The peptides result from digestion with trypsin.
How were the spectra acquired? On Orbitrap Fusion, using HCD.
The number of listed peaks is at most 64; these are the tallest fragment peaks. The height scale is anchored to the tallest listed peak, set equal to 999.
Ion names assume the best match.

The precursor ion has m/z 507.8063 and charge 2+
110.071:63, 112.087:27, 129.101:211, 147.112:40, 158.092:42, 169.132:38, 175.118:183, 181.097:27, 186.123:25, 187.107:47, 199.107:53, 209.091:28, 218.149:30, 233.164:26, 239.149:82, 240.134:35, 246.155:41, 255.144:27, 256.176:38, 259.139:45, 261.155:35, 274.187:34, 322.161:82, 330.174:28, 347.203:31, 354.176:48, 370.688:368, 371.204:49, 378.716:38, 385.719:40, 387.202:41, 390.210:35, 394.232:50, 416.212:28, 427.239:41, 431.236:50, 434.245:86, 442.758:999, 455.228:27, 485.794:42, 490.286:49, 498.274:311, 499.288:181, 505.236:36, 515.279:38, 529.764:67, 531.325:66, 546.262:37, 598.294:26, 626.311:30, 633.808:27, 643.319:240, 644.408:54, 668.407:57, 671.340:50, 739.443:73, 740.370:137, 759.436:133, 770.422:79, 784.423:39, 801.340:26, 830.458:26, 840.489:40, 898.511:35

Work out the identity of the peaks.
175.12 y1 +R
347.20 y3 +AT
531.33 y5 +AI
644.41 y6 +I
759.44 y7 +D
256.18 b2 +VR
371.20 b3 +D
668.41 b6 +IAI
739.44 b7 +A
840.49 b8 +T
158.09 y1-NH3
259.14 y2-NH3
330.17 y3-NH3
898.51 y8-NH3
239.15 b2-NH3
354.18 b3-NH3
499.29 precursor-NH3++
112.09 imm(R-NH3)

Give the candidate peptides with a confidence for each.
VRDIAIATR
Certainty: near certain

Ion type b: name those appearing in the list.
b2, b3, b6, b7 and b8.